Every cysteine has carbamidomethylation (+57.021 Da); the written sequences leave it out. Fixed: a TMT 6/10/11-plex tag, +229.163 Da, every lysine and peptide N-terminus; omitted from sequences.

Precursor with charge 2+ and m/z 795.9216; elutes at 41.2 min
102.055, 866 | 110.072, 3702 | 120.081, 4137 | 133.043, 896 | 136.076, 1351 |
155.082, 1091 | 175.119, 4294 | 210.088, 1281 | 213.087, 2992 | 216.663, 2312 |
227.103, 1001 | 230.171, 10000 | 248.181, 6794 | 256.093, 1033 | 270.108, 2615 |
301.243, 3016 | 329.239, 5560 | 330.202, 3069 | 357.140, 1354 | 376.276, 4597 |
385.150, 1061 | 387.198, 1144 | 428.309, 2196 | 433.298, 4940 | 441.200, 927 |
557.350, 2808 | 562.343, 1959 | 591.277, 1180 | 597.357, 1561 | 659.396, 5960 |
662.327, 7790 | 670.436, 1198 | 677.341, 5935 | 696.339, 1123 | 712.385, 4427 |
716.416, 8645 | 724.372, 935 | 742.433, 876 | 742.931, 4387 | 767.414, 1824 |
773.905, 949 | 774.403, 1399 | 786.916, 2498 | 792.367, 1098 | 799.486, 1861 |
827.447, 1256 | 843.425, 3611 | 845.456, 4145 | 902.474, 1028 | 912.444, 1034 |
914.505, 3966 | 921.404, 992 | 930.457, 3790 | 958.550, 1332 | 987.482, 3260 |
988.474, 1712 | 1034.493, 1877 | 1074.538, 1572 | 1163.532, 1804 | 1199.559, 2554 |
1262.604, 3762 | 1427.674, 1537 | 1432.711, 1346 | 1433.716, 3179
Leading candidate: VVELEDCITQR, firm
Modifications: only the fixed ones
Monoisotopic mass: 1589.8286 Da
Explained intensity: 33%
Backbone bonds with an ion: 8 of 10
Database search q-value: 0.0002
Source protein: Golgin subfamily A member 4 (Golga4, Q5U4E6)
Protein positions: 1561-1571
Explained peaks: 102.055 = Imm-E | 133.043 = Imm-C(cam) | 175.119 = y1+ | 230.171 = whole tag | 301.243 = a1+ | 329.239 = b1+ | 387.198 = y3-NH3+ | 428.309 = b2+ | 557.350 = b3+ | 670.436 = b4+ | 677.341 = y5+ | 786.916 = prec-H2O++ | 792.367 = y6+ | 799.486 = b5+ | 914.505 = b6+ | 921.404 = y7+ | 1034.493 = y8+ | 1074.538 = b7+ | 1163.532 = y9+ | 1262.604 = y10+

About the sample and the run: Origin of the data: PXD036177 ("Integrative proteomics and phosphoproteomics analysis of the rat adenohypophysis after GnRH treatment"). Sampled organism(s): Rattus norvegicus. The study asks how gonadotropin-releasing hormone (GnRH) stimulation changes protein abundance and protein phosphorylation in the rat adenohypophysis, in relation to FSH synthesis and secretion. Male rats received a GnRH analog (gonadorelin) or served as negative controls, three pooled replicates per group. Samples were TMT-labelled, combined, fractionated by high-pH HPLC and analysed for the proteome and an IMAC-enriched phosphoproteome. The sample: material: adenohypophysis; multiplexed conditions: negative control and GnRH (gonadorelin) treated. Digestion protease: trypsin. Instrument = Q Exactive HF; fragmentation = HCD.